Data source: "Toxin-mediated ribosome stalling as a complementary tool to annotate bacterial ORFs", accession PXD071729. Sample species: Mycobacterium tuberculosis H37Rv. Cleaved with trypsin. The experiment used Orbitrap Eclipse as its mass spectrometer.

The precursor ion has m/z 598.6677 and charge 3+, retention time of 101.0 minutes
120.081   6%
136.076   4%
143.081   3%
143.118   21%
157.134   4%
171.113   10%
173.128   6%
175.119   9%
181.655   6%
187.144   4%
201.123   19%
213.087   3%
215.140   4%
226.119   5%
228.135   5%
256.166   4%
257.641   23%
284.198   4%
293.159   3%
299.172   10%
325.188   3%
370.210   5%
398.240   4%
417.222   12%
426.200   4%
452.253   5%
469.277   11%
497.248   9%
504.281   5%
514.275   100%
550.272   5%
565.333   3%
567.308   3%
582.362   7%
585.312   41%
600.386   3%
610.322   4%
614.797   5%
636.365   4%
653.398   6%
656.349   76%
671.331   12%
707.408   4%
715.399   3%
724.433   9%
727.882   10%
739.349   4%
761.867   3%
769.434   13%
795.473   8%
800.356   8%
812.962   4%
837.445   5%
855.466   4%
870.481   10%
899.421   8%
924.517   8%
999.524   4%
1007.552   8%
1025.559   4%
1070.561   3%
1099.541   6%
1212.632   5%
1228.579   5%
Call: AVLNAIAAAETLAAPGANR
ID confidence: high
Modified residues: none; Formula: C77H132N24O25; Precursor mass error: +1.0 ppm; Backbone bonds with an ion: 15 of 18; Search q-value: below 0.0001; Protein's organism: Mycobacterium tuberculosis
Ions assigned:
m/z 175.119: y1+
m/z 417.222: y4+
m/z 514.275: y5+
m/z 257.641: y5++
m/z 585.312: y6+
m/z 293.159: y6++
m/z 656.349: y7+
m/z 769.434: y8+
m/z 870.481: y9+
m/z 999.524: y10+
m/z 1070.561: y11+
m/z 1212.632: y13+
m/z 171.113: b2+
m/z 284.198: b3+
m/z 398.240: b4+
m/z 469.277: b5+
m/z 582.362: b6+
m/z 653.398: b7+
m/z 724.433: b8+
m/z 795.473: b9+
m/z 924.517: b10+
m/z 1025.559: b11+
m/z 497.248: y5-NH3+
m/z 452.253: b5-NH3+
m/z 565.333: b6-NH3+
m/z 707.408: b8-NH3+
m/z 1007.552: b11-H2O+
m/z 143.118: a2+
m/z 187.144: int TL-CO
m/z 215.140: int TL
m/z 226.119: int APG
m/z 228.135: int LN
m/z 256.166: int AIA
m/z 299.172: int LNA
m/z 370.210: int NAIA
Probable co-eluting peptide: AATVLLESLVEHTEER, 3+, precursor 599.65. Ions: b2+ 143.081, y6+ 800.356, y7+ 899.421, y9+ 1099.541, y10+ 1228.579